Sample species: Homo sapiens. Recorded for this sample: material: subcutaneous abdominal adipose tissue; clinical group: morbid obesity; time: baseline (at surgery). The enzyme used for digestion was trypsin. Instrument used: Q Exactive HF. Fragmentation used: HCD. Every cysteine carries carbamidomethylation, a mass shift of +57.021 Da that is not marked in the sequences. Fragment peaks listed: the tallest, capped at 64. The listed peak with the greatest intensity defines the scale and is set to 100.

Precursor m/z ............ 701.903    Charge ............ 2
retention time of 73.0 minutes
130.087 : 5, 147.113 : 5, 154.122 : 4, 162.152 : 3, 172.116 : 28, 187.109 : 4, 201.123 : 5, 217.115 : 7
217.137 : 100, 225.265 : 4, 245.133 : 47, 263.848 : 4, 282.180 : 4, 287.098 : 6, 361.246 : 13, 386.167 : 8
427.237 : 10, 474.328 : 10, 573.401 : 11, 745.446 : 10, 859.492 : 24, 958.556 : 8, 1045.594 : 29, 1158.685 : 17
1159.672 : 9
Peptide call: MIISVNGDVITIK
Reliability: 0.99
Could also be: none
Chemical formula: C62H111N15O19S
Bonds covered: 9 of 12
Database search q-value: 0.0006
Protein's organism: Homo sapiens
Termini: one end was not made by the enzyme
Residues the ladder does not order: M1-I2, G7-D8, T11-I12
Matched peaks:
130.087 : 5 y1-NH3, 147.113 : 5 y1, 154.122 : 4 none, 162.152 : 3 none, 172.116 : 28 none, 187.109 : 4 internal SV, 201.123 : 5 internal IS, 217.115 : 7 none
217.137 : 100 a2, 225.265 : 4 none, 245.133 : 47 b2, 263.848 : 4 none, 282.180 : 4 none, 287.098 : 6 internal NGD, 361.246 : 13 y3, 386.167 : 8 internal VNGD
427.237 : 10 b4-H2O, 474.328 : 10 y4, 573.401 : 11 y5, 745.446 : 10 y7, 859.492 : 24 y8, 958.556 : 8 y9, 1045.594 : 29 y10, 1158.685 : 17 y11
1159.672 : 9 none